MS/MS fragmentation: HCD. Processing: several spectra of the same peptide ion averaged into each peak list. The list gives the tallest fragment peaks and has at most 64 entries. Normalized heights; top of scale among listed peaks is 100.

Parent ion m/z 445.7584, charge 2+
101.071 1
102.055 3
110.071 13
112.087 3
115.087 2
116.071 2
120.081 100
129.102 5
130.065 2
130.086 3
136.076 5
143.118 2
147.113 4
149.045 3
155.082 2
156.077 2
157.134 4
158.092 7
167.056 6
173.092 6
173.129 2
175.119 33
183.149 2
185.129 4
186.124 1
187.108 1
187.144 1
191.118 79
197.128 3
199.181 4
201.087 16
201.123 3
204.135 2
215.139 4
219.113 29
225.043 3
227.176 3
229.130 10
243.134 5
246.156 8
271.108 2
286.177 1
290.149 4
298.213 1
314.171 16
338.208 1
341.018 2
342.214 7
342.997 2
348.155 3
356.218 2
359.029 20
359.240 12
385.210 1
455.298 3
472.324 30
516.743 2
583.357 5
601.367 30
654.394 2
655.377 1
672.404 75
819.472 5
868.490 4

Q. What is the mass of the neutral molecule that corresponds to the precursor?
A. 889.502 Da, obtained as 2 × (m/z − 1.00728).

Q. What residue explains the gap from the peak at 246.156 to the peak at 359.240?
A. The step is 113.084; leucine or isoleucine (L/I) has residue mass 113.084 and matches it.

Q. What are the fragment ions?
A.
175.119: y1 +R
246.156: y2 +A
359.240: y3 +L
472.324: y4 +L
601.367: y5 +E
672.404: y6 +A
819.472: y7 +F
219.113: b2 +AF
290.149: b3 +A
158.092: y1-17
229.130: y2-17
342.214: y3-17
455.298: y4-17
583.357: y5-18
654.394: y6-18
655.377: y6-17
191.118: a2
157.134: LA-28 internal
173.092: AE-28 internal
185.129: LA internal
199.181: LL-28 internal
201.087: AE internal
215.139: EL-28 internal
227.176: LL internal
243.134: EL internal
298.213: LLA internal
314.171: AEL internal
338.208: ELL-18 internal
348.155: FAE internal
356.218: ELL internal
102.055: Imm-E
112.087: Imm-R-17
120.081: Imm-F

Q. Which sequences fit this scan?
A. AFAELLAR - 0.99

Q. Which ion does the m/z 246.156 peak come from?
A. Ion y2 is the peak at m/z 246.156: the last 2 residues (AR), charge 1+.

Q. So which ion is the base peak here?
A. The annotation at m/z 120.081 is Imm-F, which stands for the immonium ion of phenylalanine.

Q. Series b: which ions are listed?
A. b2 and b3.

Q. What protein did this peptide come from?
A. Transcriptional regulatory protein CusR (cusR, P0ACZ8), residues 104 to 111.